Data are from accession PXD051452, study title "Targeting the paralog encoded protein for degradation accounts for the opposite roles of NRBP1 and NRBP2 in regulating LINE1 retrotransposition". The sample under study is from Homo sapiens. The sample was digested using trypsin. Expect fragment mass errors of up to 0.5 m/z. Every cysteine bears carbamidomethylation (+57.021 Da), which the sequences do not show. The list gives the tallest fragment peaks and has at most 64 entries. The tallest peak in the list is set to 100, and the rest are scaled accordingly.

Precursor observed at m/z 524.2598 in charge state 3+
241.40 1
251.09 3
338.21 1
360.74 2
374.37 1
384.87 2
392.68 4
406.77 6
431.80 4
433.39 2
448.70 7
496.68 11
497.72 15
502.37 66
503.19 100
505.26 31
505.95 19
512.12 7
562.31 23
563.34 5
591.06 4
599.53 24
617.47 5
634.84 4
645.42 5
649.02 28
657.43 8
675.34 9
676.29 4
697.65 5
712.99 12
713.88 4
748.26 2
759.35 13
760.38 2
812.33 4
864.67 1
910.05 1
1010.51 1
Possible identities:
* RM[+15.9949]EELHNQE[+14.0157]VQK: good
PTMs: oxidation on M2 and methylation on E9
Molecular formula: C64H107N21O23S
Protein match: Non-POU domain-containing octamer-binding protein (NONO, Q15233)
Location: 325-336
Taxon: Homo sapiens
Order taken from the database: R1-E3, Q8-E9
Identified fragments: y8++ 505.26; b10++ 649.02; b9++ 599.53; b4+ 562.31; y6+ 759.35; b11++ 712.99; y8-H2O++ or y8-NH3++ 496.68; b5+ 675.34; b5-H2O+ 657.43; y7++ 448.70; b6++ 406.77; y5+ 645.42; b4+ M+1 563.34; b6+ 812.33; b5+ M+1 676.29; b3+ 433.39; y6+ M+1 760.38